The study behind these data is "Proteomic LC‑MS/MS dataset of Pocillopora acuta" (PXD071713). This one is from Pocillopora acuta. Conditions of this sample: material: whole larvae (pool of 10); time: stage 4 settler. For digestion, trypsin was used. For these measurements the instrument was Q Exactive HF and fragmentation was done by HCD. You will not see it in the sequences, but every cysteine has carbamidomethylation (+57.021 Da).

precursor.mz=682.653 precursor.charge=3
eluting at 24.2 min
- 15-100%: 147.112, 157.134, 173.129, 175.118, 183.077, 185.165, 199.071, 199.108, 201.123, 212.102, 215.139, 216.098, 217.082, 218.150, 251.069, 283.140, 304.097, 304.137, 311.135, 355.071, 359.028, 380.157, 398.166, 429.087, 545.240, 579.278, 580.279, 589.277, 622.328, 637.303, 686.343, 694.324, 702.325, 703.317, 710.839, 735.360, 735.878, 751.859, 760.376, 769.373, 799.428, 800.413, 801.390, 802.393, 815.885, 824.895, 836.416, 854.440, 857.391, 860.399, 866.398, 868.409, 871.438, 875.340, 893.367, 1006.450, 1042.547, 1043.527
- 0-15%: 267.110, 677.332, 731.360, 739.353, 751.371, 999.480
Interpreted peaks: y14^2 = 868.409, y12^2 = 760.376, y11^2 = 710.839, y13^2 = 824.895, y10^2 = 637.303, y1 = 175.118, y5 = 622.328, b4 = 311.135, a4 = 283.140, SE internal = 217.082, y9^2 = 580.279, y11-NH3^2 = 702.325, b5-H2O = 380.157, y13-H2O^2 = 815.885, b5 = 398.166, SE-H2O internal = 199.071, y12-NH3^2 = 751.859, b2 = 183.077, a3 = 212.102, GAS internal = 216.098, y7 = 866.398, y12-H2O^2 = 751.371
Assignment: [Gln->pyro-Glu]-QAGASEVFNHREDGYVQR (confidence 99%)
Chemical formula: C87H128N28O30
Matched intensity: 47%
Order not shown by the fragments: Q1-A2, G3-A4, H10-R11, E12-D13, G14-Q17